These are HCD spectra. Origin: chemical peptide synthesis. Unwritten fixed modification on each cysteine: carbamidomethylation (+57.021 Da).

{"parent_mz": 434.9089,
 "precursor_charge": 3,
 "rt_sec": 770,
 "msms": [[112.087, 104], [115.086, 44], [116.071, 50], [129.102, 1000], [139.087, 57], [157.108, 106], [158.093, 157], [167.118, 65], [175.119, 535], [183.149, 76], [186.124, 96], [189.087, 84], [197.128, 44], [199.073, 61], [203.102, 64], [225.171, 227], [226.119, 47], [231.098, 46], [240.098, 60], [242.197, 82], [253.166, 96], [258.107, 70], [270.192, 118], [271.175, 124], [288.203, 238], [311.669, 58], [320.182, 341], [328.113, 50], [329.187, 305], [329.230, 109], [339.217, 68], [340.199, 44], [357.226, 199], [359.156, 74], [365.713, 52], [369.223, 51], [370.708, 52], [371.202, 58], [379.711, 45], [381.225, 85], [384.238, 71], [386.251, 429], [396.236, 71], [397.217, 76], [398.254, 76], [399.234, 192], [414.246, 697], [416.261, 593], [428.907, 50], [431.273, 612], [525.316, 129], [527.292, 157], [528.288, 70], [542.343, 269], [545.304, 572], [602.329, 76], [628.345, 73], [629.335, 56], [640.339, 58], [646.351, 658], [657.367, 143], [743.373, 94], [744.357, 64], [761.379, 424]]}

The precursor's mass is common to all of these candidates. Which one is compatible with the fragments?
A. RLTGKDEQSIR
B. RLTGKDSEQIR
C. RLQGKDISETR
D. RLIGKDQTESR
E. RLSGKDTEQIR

E

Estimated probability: 0.99
Annotated peaks: Imm-R-NH3 112.087, y1-H2O 157.108, y1-NH3 158.093, y1 175.119, int GK 186.124, int TE-CO 203.102, int TE 231.098, int EQ-H2O 240.098, a2 242.197, b2-NH3 253.166, int EQ 258.107, b2 270.192, y2-NH3 271.175, y2 288.203, b6-H2O^2 320.182, b6^2 329.187, a3 329.230, b3-H2O 339.217, b3-NH3 340.199, b3 357.226, int TEQ 359.156, b7-H2O^2 370.708, b7-NH3^2 371.202, b7^2 379.711, a4 386.251, b4-H2O 396.236, b4-NH3 397.217, y3-H2O 398.254, y3-NH3 399.234, b4 414.246, y3 416.261, parent-H2O^3 428.907, b5-NH3 525.316, y4-H2O 527.292, b5 542.343, y4 545.304, y5-H2O 628.345, b6-NH3 640.339, y5 646.351, b6 657.367, y6-H2O 743.373, y6-NH3 744.357, y6 761.379